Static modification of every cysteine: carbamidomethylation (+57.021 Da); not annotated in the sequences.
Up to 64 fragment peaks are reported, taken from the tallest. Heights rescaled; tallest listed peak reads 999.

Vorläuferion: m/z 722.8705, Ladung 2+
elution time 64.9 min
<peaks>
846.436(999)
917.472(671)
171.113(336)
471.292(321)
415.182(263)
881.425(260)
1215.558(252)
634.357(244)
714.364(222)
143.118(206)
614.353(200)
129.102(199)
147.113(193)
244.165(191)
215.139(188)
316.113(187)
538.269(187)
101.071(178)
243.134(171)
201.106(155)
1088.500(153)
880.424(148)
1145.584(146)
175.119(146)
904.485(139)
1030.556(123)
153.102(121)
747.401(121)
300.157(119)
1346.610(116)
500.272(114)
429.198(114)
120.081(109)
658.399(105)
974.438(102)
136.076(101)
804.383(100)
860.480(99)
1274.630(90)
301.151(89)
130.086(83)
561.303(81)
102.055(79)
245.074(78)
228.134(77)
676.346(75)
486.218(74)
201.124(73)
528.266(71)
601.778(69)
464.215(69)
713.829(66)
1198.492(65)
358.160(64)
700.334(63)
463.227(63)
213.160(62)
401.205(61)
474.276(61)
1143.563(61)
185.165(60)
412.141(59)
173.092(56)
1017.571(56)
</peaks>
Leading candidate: VAEDIAPDYPNLK (firm, 99%)
Modifications: none | Chemical formula: C65H101N15O22 | Theoretical neutral mass: 1443.7246 Da | Error: +1.3 ppm | Cleavages seen: 8 of 12 | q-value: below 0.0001 | From protein: Peptide deformylase (def, A0A412XPQ1) | Protein positions: 16-28 | Taxon: Bacteroides intestinalis | Order taken from the database: V1-A2, P7-D8, P10-L12
Ion assignments: 147.113 is y1, 471.292 is y4, 634.357 is y5, 846.436 is y7, 917.472 is y8, 1030.556 is y9, 1145.584 is y10, 1274.630 is y11, 171.113 is b2, 300.157 is b3, 415.182 is b4, 528.266 is b5, 974.438 is b9, 129.102 is y1-H2O, 130.086 is y1-NH3, 153.102 is b2-H2O, 143.118 is a2, 500.272 is a5, 228.134 is internal NL, 316.113 is internal AED, 358.160 is internal EDI, 429.198 is internal AEDI, 700.334 is internal PDYPNL, 102.055 is imm E, 136.076 is imm Y

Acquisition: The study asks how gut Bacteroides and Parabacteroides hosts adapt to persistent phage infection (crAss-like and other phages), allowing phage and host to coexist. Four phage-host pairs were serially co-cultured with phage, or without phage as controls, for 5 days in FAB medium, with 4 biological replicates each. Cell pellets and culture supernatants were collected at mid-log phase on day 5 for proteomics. The proteins were cleaved with trypsin. How were the spectra acquired? On Orbitrap Exploris 480, using HCD.